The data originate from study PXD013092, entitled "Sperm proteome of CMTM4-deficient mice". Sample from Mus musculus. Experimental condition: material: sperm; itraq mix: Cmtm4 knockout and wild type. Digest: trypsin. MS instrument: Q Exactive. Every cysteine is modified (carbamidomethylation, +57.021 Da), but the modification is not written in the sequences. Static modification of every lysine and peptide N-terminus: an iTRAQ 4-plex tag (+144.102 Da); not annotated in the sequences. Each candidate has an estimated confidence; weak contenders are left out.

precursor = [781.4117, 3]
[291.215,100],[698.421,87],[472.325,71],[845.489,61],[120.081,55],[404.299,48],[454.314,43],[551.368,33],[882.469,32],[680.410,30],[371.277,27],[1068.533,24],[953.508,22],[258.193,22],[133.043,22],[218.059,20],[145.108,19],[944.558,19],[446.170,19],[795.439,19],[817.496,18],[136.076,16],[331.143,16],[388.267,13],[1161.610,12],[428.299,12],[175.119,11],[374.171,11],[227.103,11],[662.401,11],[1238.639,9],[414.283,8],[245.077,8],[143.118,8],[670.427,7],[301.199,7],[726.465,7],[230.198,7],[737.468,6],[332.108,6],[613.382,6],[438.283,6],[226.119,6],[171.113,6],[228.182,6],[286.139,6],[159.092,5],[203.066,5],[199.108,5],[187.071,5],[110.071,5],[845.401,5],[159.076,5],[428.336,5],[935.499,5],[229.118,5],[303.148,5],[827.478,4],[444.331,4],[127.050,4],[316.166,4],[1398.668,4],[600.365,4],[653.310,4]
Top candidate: LITPEFVCGLDASDEFLK [firm, 99%]
Mods: only the fixed ones
Chemical formula: C101[13C]6H168N22[15N]2O32S
Mass error: +0.6 ppm
Intensity explained: 87%
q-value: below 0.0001
Protein's organism: Mus musculus
Fragment annotation:
ion	m/z
y1	291.22
b5	698.42
b3	472.33
b6	845.49
imm. F	120.08
y2	404.30
b3-H2O	454.31
y3	551.37
y6	882.47
y4	680.41
b2	371.28
y8	1068.53
y7	953.51
b1	258.19
imm. C(cam)	133.04
internal CG	218.06
intact tag	145.11
b7	944.56
internal CGLD	446.17
y5	795.44
a6	817.50
internal CGL	331.14
b9	1161.61
internal PEF	374.17
internal PE	227.10
y4-H2O	662.40
y10	1238.64
internal DE	245.08
internal GL-CO	143.12
a5	670.43
a1	230.20
internal SDE	332.11
internal GL	171.11
internal GLD	286.14
internal SD	203.07
internal TP	199.11
internal DA	187.07
internal AS	159.08
y7-H2O	935.50
internal LD	229.12
b6-H2O	827.48
a3	444.33
y11	1398.67